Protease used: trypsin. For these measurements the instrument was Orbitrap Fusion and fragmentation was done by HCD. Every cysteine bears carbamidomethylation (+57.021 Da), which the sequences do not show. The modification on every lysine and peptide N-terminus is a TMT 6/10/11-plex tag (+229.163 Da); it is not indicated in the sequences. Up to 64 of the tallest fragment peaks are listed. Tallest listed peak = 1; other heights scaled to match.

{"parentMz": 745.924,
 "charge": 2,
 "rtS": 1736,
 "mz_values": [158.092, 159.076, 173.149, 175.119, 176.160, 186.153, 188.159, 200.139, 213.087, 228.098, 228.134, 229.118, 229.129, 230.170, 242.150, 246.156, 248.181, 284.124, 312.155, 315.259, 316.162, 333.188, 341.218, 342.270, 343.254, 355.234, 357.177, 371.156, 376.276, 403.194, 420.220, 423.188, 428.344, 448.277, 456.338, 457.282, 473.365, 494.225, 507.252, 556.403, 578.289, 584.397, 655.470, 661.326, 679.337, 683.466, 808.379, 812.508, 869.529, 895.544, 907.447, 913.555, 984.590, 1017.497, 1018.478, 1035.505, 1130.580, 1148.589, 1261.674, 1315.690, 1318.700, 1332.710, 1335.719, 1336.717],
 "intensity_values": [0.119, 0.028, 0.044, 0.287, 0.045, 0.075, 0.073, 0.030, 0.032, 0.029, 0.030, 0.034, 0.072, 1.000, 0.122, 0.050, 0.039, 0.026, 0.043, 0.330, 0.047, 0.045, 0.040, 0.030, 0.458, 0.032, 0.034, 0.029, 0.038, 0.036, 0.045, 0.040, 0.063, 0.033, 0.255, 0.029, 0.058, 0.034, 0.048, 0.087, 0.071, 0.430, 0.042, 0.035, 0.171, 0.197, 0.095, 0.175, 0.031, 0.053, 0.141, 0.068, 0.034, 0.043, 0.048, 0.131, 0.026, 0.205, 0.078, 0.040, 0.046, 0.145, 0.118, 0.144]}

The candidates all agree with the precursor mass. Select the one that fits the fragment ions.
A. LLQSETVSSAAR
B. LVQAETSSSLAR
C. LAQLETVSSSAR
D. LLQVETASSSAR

LLQVETASSSAR, labeled D.

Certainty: confident
Peaks accounted for: [(175.119, "y1+"), (246.156, "y2+"), (333.188, "y3+"), (420.220, "y4+"), (507.252, "y5+"), (578.289, "y6+"), (679.337, "y7+"), (808.379, "y8+"), (907.447, "y9+"), (1035.505, "y10+"), (1148.589, "y11+"), (343.254, "b1+"), (456.338, "b2+"), (584.397, "b3+"), (683.466, "b4+"), (812.508, "b5+"), (913.555, "b6+"), (984.590, "b7+"), (158.092, "y1-NH3+"), (229.129, "y2-NH3+"), (316.162, "y3-NH3+"), (403.194, "y4-NH3+"), (661.326, "y7-H2O+"), (1017.497, "y10-H2O+"), (1018.478, "y10-NH3+"), (1130.580, "y11-H2O+"), (895.544, "b6-H2O+"), (315.259, "a1+"), (428.344, "a2+"), (556.403, "a3+"), (655.470, "a4+"), (159.076, "AS internal"), (200.139, "QV-CO internal"), (228.134, "QV internal"), (229.118, "VE internal"), (242.150, "LQ internal"), (341.218, "LQV internal"), (357.177, "QVE internal"), (230.170, "whole tag")]